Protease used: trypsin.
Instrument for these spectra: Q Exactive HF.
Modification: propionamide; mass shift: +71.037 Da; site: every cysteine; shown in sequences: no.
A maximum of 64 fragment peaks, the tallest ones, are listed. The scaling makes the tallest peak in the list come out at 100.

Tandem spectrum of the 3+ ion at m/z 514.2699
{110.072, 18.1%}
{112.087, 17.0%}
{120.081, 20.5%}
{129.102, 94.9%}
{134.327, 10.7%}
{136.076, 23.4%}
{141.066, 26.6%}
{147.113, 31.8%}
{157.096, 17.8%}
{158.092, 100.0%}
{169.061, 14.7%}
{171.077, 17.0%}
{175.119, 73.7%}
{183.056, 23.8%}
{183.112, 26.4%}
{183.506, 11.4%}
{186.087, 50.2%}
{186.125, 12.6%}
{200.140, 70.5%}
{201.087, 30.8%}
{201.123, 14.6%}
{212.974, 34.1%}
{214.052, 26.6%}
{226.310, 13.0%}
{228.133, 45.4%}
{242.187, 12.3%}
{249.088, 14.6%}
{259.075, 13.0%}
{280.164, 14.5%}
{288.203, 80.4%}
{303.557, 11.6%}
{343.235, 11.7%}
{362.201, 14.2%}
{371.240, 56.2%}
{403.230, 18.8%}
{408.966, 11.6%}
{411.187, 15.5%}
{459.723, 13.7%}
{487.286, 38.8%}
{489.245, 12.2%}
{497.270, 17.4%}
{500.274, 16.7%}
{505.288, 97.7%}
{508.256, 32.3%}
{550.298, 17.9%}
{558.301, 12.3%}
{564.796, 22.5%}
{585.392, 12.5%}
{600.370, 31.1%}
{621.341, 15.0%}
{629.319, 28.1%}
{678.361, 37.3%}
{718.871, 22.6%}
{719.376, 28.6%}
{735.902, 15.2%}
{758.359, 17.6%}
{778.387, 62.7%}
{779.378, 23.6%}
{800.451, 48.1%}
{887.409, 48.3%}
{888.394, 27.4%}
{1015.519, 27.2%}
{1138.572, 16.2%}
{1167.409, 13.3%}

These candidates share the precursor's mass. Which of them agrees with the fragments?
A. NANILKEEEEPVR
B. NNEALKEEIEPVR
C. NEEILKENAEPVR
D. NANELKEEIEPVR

Candidate A: NANILKEEEEPVR. For the b and y ions, the match counts are 13 for A, 4 for B, 4 for C and 7 for D.

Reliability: 99%
Labelled peaks:
| m/z | ion |
|---|---|
| 112.087 | imm. R-NH3 |
| 158.092 | a2 |
| 169.061 | b2-NH3 |
| 175.119 | y1 |
| 186.087 | b2 |
| 186.125 | y3^2 |
| 371.240 | y3 |
| 500.274 | y4 |
| 508.256 | y8^2 |
| 564.796 | y9^2 |
| 621.341 | y10^2 |
| 629.319 | y5 |
| 678.361 | y11^2 |
| 758.359 | y6 |
| 887.409 | y7 |
| 1015.519 | y8 |